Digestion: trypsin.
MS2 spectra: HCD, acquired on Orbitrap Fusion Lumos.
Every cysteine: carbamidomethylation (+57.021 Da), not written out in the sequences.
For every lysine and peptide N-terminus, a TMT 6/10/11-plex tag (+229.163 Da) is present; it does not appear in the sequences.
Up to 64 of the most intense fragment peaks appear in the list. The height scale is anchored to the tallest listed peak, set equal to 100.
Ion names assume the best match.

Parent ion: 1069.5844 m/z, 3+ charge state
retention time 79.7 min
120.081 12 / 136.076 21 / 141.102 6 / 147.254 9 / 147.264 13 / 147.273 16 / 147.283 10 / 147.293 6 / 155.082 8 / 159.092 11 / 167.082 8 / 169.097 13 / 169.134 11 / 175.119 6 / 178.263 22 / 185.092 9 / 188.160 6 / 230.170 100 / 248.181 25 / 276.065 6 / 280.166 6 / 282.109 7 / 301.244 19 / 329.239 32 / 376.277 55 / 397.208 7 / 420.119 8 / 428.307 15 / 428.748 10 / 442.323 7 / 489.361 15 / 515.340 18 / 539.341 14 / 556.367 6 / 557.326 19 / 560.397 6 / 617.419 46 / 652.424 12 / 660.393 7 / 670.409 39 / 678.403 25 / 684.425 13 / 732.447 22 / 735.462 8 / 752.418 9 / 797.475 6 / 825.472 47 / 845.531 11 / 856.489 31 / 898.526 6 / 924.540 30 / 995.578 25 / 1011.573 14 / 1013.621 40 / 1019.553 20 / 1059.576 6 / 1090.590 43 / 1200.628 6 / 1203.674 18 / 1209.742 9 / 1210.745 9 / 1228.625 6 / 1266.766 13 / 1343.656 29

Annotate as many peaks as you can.
- 120.08: imm(F)
- 136.08: imm(Y)
- 230.17: whole tag
- 301.24: a1
- 329.24: b1
- 376.28: y1
- 420.12: internal SGCD
- 428.31: b2
- 489.36: y2
- 515.34: b3
- 560.40: y3
- 617.42: y4
- 660.39: b4-H2O
- 678.40: b4
- 797.48: a5
- 825.47: b5
- 924.54: b6
- 1011.57: b7
- 1200.63: a9
- 1228.63: b9
- 1343.66: b10

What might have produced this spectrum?
VVSYFVSGCDPSIMGIGPVPAINGALK
Chance of being right: 99%

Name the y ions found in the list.
y1, y2, y3 and y4.